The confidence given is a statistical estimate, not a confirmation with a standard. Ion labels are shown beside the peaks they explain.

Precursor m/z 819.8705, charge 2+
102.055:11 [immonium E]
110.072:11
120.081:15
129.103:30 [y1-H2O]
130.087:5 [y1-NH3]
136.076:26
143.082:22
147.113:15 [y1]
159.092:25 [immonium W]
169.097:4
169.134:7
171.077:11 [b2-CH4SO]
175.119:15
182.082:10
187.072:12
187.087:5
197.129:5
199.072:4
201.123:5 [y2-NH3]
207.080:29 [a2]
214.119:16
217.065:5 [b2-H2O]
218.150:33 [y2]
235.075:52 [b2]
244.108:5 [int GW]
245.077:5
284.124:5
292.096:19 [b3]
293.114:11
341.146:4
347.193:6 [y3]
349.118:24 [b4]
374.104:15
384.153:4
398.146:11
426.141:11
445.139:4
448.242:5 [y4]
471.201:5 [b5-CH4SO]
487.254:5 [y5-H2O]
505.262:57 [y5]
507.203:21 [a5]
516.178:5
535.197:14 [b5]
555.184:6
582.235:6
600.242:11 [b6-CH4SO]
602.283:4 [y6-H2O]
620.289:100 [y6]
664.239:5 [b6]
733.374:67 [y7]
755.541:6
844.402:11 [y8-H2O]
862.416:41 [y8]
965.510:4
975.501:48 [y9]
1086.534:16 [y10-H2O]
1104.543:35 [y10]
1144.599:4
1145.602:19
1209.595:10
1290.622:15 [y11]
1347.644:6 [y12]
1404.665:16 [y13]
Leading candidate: M[Oxidation]SGGWELELN[Deamidated]GTEAK
Reliability: confident
Mods: oxidation on M1 and deamidation on N10
Calculated mass: 1637.7243 Da
Share of listed intensity explained: 73%
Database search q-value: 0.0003
Measured neutral mass: 1637.726 Da

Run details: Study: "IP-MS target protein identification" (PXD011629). Conditions of this sample: material: SDS-PAGE gel band of immunoprecipitate; treatment: immunoprecipitation with monoclonal antibody; extract: antibody pull-down, in-gel digest. Proteins were proteolysed with trypsin. Fragmentation = HCD.